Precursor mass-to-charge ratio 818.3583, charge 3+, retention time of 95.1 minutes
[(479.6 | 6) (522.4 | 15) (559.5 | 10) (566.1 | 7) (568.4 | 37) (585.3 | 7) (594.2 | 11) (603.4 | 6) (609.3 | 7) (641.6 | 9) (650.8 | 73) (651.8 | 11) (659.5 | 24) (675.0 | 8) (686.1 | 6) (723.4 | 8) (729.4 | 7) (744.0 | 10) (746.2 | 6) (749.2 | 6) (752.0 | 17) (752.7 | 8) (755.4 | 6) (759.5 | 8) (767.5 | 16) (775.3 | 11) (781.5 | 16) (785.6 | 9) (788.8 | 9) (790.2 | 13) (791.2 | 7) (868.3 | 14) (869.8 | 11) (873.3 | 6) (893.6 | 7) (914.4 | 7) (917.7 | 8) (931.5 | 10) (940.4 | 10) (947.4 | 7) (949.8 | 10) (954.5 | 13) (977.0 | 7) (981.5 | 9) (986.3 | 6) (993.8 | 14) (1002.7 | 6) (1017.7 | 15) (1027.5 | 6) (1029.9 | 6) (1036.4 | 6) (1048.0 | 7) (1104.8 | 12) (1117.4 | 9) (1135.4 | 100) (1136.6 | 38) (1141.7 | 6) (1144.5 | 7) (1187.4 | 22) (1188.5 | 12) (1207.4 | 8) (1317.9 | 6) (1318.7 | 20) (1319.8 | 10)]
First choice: M(+15.99)YSVNGYT(-18.01)FGSLPGLSMC(+57.02)AEDR
Estimated probability: 25%
Next best: M(+15.99)YSVNGYTFGS(-18.01)LPGLSMC(+57.02)AEDR - 10%; M(+15.99)YS(-18.01)VNGYTFGSLPGLSMC(+57.02)AEDR - 5%
Neutral mass: 2452.053 Da
Peaks accounted for under the best match:
m/z 781.5: y6
m/z 868.3: y7
m/z 981.5: y8
m/z 1135.4: y10
m/z 568.4: y10++
m/z 914.4: b8
m/z 603.4: b11++
m/z 1318.7: b12
m/z 650.8: b12-H2O++
m/z 594.2: b5-NH3 or b11-H2O++
m/z 1136.6: y10 isotope
m/z 1319.8: b12 isotope

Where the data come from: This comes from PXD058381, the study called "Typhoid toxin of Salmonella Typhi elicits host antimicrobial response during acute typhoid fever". The sample derives from Homo sapiens. Sample conditions: material: blood plasma, immunodepleted of 14 abundant proteins. Proteolytic enzyme: trypsin. The mass spectrometer used was LTQ Orbitrap Elite, with CID as the fragmentation method. Fragments were measured at unit resolution, so match them within 0.5 m/z.